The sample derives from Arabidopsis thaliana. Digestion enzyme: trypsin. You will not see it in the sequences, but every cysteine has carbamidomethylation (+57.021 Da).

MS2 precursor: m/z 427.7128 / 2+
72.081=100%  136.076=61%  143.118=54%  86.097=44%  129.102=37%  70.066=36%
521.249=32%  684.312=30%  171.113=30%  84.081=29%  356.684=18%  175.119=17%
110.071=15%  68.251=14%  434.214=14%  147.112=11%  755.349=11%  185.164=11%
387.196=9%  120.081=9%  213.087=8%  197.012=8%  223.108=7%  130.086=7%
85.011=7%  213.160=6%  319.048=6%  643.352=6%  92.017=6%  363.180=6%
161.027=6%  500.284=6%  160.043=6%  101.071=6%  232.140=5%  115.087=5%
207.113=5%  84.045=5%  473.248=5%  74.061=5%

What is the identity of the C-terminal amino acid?
It is arginine (R).

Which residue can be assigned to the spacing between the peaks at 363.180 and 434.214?
Gap 71.034: alanine (A), residue mass 71.037.

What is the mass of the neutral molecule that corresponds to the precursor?
Evaluating 2 × (m/z − 1.00728) gives 853.411 Da.

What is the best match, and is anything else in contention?
VAYSAMGR
Posterior probability: 99%

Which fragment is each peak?
72.081,Imm-V
136.076,Imm-Y
143.118,a2
171.113,b2
175.119,y1
232.140,y2
363.180,y3
434.214,y4
521.249,y5
684.312,y6
755.349,y7

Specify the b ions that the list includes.
b2.

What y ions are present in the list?
y1, y2, y3, y4, y5, y6 and y7.

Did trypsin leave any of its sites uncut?
None.